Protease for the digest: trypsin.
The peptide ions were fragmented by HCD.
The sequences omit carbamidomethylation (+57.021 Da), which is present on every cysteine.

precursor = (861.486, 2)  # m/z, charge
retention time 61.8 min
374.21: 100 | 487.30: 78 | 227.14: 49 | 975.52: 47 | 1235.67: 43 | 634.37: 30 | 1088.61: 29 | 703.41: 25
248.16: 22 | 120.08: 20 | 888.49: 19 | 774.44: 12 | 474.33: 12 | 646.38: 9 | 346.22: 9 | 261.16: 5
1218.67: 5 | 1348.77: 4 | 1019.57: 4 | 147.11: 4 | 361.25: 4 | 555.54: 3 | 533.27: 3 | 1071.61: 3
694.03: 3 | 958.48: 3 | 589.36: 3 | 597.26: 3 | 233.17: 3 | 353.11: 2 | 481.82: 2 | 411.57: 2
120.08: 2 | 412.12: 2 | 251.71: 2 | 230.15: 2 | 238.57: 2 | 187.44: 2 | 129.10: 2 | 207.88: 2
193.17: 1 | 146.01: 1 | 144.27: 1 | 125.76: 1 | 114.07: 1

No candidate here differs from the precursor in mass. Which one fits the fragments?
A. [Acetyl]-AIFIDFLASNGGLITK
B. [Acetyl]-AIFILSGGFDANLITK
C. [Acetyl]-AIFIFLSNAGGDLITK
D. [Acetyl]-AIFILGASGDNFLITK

Choose C, [Acetyl]-AIFIFLSNAGGDLITK. Ion types: b and y; matched: 9 for A, 10 for B, 18 for C and 10 for D.

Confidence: 99%
Assignments: 374.21: b3 | 487.30: b4 | 227.14: b2 | 975.52: y10 | 1235.67: y12 | 634.37: b5 | 1088.61: y11 | 703.41: y7 | 248.16: y2 | 120.08: F immonium | 888.49: y9 | 774.44: y8 | 474.33: y4 | 646.38: y6 | 346.22: a3 | 261.16: int(IF) | 1218.67: y12-NH3 | 1348.77: y13 | 1019.57: b9 | 147.11: y1 | 361.25: y3 | 958.48: y10-NH3 | 589.36: y5 | 233.17: int(IF-CO) | 230.15: y2-H2O | 129.10: y1-H2O